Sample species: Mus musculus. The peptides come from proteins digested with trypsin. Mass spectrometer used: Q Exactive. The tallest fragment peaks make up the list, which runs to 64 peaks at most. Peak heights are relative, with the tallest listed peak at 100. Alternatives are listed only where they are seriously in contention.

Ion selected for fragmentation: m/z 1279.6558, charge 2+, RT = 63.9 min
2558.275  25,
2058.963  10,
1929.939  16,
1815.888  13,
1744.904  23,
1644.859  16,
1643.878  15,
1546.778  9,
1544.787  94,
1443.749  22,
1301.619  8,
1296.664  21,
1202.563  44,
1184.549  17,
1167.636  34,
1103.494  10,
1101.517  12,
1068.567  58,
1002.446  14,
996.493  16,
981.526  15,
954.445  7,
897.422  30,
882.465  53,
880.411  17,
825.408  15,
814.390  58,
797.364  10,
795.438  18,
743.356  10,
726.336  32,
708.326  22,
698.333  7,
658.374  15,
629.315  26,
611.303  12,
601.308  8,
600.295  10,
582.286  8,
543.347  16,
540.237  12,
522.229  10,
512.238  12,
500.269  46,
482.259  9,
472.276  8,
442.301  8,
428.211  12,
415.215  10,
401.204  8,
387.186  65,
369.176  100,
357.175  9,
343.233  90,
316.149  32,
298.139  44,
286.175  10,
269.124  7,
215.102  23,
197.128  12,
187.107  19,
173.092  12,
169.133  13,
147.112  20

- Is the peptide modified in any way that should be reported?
  No, none.

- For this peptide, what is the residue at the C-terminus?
  K = lysine.

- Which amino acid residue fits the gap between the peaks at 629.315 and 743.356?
  The gap equals 114.041 and corresponds to asparagine (N), which has a residue mass of 114.043.

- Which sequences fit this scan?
  DVTALENATVTFEVSVSHDTVPVK
Chance of being right: 99%

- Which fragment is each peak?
  y1 147.112
int. VP-CO 169.133
int. TA 173.092
a2 187.107
int. VP 197.128
b2 215.102
int. TAL 286.175
b3-H2O 298.139
b3 316.149
y3 343.233
int. LEN 357.175
b4-H2O 369.176
b4 387.186
int. TALE 415.215
int. ALEN 428.211
y4 442.301
a5 472.276
b5-H2O 482.259
b5 500.269
y5 543.347
b6-H2O 611.303
b6 629.315
y6 658.374
b7-NH3 726.336
b7 743.356
y7 795.438
b8-NH3 797.364
b8 814.390
y8 882.465
b9-H2O 897.422
y9 981.526
b10-H2O 996.493
y10 1068.567
y11 1167.636
y12 1296.664
y13 1443.749
y14 1544.787
y16 1744.904
precursor 2558.275

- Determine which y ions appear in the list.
  y1, y3, y4, y5, y6, y7, y8, y9, y10, y11, y12, y13, y14 and y16.

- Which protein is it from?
  Titin (Ttn, A2ASS6), residues 2809 to 2832.